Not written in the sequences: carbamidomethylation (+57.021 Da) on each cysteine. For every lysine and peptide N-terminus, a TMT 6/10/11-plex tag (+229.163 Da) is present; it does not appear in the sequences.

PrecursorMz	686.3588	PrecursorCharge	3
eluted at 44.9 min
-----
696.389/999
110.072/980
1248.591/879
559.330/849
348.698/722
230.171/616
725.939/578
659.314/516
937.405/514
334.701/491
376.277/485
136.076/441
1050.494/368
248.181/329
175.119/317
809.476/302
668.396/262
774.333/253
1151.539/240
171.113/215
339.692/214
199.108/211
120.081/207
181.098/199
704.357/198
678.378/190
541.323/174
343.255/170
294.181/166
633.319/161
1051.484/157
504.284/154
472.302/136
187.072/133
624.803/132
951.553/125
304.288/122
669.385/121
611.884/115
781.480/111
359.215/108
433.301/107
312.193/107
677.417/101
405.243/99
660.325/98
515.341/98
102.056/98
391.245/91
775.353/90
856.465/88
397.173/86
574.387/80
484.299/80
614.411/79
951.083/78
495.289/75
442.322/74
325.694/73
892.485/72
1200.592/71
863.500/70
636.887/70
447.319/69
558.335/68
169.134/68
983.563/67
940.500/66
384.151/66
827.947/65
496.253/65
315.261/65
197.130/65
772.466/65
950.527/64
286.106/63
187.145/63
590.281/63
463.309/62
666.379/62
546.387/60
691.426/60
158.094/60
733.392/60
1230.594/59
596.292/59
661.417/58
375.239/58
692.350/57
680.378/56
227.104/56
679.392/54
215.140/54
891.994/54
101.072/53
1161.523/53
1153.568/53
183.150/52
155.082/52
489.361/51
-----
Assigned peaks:
175.119 → y1
496.253 → y4
659.314 → y5
774.333 → y6
937.405 → y7
1050.494 → y8
1151.539 → y9
1248.591 → y10
624.803 → y10 2+
359.215 → b1
472.302 → b2
559.330 → b3
696.389 → b4
348.698 → b4 2+
809.476 → b5
405.243 → b5 2+
504.284 → b7 2+
158.094 → y1-NH3
1230.594 → y10-H2O
541.323 → b3-H2O
678.378 → b4-H2O
339.692 → b4-H2O 2+
495.289 → b7-H2O 2+
668.396 → a4
781.480 → a5
171.113 → internal PT-CO
181.098 → internal PT-H2O
187.145 → internal TL-CO
197.130 → internal TL-H2O
199.108 → internal PT
215.140 → internal TL
294.181 → internal LPT-H2O
312.193 → internal LPT
590.281 → internal PTLYD
102.056 → imm E
110.072 → imm H
136.076 → imm Y
230.171 → cleaved tag
Proposed sequence: ELSHLPTLYDYSAYR, very high
Monoisotopic mass: 2056.0468 Da | Mass error: +3.8 ppm | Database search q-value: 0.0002 | Taxon: Rattus norvegicus | Neutral mass: 2056.055 Da | Order not shown by the fragments: S12-Y14

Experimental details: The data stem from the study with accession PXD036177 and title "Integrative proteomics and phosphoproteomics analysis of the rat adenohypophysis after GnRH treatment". The sample analysed here came from Rattus norvegicus. Conditions of this sample: material: adenohypophysis; multiplexed conditions: negative control and GnRH (gonadorelin) treated. Protein cleavage by trypsin. Note that the data were acquired on Q Exactive HF with HCD fragmentation.